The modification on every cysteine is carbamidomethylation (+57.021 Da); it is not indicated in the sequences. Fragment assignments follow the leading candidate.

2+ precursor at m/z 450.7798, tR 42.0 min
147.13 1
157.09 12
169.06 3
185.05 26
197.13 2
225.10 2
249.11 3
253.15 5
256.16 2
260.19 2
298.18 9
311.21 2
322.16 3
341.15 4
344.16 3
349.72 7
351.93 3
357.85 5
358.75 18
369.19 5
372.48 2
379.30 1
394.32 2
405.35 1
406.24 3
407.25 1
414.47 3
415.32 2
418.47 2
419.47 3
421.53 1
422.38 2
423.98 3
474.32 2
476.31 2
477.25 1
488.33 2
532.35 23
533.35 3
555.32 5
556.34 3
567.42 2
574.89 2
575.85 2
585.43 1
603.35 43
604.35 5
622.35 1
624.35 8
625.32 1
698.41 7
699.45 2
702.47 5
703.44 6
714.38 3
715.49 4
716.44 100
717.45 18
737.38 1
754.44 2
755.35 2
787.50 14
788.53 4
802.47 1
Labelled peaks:
157.09  a(2)+
185.05  b(2)+
298.18  b(3)+
358.75  y(7)++
369.19  b(4)+
532.35  y(5)+
533.35  y(5)+ M+1
603.35  y(6)+
604.35  y(6)+ M+1
698.41  y(7)-H2O+
716.44  y(7)+
717.45  y(7)+ M+1
754.44  b(8)+
787.50  y(8)+
788.53  y(8)+ M+1
Call: IALATNAVK [secure]
Mass error: +1.1 ppm
Share of listed intensity explained: 69%
Bonds covered: 5 of 8
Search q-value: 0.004
Residues whose order the peaks leave open: T5-V8

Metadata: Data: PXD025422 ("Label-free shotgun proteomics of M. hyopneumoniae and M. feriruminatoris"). Species listed for the study: Mesomycoplasma hyopneumoniae 232 and Mycoplasma feriruminatoris. The sample: strain: 232; material: cells; medium: Hayflick medium without glucose with 0.5% sodium pyruvate; time: 48 h growth. Enzymatic digestion was performed using trypsin. Instrument used: LTQ Orbitrap Velos. Fragmentation used: CID. Fragment m/z values are accurate only to about 0.5.